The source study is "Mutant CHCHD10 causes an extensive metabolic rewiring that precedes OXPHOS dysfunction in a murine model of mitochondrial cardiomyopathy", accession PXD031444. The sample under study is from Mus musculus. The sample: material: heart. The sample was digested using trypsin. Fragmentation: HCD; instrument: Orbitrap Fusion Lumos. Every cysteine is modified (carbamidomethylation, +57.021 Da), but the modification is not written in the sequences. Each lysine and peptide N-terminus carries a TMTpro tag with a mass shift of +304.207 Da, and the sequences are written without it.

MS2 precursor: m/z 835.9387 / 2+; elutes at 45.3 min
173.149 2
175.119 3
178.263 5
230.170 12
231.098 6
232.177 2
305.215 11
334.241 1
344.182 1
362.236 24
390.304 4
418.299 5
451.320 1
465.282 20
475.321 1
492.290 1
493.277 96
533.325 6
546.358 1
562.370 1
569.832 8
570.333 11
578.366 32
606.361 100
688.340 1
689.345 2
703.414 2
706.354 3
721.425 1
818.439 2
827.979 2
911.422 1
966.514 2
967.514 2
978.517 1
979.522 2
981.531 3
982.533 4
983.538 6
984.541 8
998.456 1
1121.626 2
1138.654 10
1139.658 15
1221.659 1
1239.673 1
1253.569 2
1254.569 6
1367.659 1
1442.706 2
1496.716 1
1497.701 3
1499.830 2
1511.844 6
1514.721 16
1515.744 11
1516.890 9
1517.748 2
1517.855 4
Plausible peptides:
  IGAQSGLGCNSFR [90%]
Formula: C64[13C]7H116N20[15N]2O22S
Error: +5.8 ppm
Matched intensity: 5%
Observed mass: 1669.863 Da
Order not shown by the fragments: Q4-F12
Identified fragments:
- y1, 175.12
- intact tag, 305.22
- a1, 390.30
- b1, 418.30
- b2, 475.32
- b3, 546.36
- y12, 1253.57